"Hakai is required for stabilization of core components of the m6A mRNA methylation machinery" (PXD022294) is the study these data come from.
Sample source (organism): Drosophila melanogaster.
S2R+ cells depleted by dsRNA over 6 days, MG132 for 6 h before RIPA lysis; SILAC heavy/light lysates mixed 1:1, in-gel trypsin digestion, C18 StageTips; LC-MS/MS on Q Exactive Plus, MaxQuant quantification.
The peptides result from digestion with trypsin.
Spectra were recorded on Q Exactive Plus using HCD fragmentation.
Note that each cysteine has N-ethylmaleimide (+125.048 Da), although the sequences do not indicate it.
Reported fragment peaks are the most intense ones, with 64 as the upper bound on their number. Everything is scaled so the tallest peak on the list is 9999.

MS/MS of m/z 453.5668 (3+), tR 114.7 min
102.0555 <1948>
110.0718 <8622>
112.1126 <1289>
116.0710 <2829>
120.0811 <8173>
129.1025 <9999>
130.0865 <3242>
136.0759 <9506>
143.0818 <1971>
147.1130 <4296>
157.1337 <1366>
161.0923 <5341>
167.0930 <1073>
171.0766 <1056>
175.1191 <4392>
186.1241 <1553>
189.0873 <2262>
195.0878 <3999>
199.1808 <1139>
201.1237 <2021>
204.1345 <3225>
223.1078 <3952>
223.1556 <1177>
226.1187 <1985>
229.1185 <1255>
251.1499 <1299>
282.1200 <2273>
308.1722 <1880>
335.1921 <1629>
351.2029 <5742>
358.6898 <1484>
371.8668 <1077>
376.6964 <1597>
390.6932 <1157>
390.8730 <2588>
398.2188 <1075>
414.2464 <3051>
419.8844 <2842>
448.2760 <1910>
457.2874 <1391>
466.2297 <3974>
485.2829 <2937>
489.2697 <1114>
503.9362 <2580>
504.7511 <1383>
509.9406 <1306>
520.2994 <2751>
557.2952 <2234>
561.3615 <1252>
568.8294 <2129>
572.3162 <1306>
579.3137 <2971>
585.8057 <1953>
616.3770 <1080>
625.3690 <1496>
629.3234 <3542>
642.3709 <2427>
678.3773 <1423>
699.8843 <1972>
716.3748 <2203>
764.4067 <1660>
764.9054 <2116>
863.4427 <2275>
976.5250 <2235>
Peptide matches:
1) TSGHLFHIDFGK [99%]
PTMs: none
Formula: C63H91N17O17
Calculated mass: 1357.6779 Da
Explained intensity: 54%
Bond coverage: 11 of 11
Protein: Phosphoinositide 3-kinase (Pi3K68D, Q9VTN5)
Position in protein: 1449-1460
Observed mass: 1357.679 Da
Interpreted peaks:
ion	m/z
y1	147.1130
y2	204.1345
y3	351.2029
y4	466.2297
y5	579.3137
y6	716.3748
y6++	358.6898
y7	863.4427
y8	976.5250
y9++	557.2952
y9+++	371.8668
y10++	585.8057
y10+++	390.8730
y11++	629.3234
y11+++	419.8844
b2	189.0873
b7++	390.6932
b9++	504.7511
y1-H2O	129.1025
y1-NH3	130.0865
y2-H2O	186.1241
b2-H2O	171.0766
a2	161.0923
int(SGH)	282.1200
int(GHL)	308.1722
int(HLF)	398.2188
imm H	110.0718
imm F	120.0811